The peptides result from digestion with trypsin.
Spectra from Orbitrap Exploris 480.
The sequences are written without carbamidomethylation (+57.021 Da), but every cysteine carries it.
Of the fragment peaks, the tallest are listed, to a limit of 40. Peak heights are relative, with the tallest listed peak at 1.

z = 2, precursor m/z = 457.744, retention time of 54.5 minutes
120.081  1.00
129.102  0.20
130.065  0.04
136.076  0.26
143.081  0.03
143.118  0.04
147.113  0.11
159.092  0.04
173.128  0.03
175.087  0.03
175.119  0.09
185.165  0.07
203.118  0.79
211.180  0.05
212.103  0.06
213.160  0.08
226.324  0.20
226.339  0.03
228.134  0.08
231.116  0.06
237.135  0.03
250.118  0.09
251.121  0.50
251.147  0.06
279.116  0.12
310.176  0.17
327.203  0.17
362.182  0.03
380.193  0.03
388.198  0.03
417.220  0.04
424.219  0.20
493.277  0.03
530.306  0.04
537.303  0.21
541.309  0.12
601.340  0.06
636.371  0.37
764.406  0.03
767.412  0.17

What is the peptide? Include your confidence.
* FMVLNYK | 99%

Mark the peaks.
imm(F) = 120.081 | y(1)-H2O = 129.102 | imm(Y) = 136.076 | y(1) = 147.113 | internal VL-CO = 185.165 | internal VL = 213.160 | internal LN = 228.134 | internal MV = 231.116 | a(2) = 251.121 | b(2) = 279.116 | y(2) = 310.176 | internal VLN = 327.203 | y(3) = 424.219 | y(4) = 537.303 | y(5) = 636.371 | y(6) = 767.412
Likely interfering peptide: HLEIIYAINQR (3+), giving y(1) = 175.119 | b(3) = 380.193 | y(3) = 417.220 | b(4) = 493.277 | y(4) = 530.306 | y(5) = 601.340 | y(6) = 764.406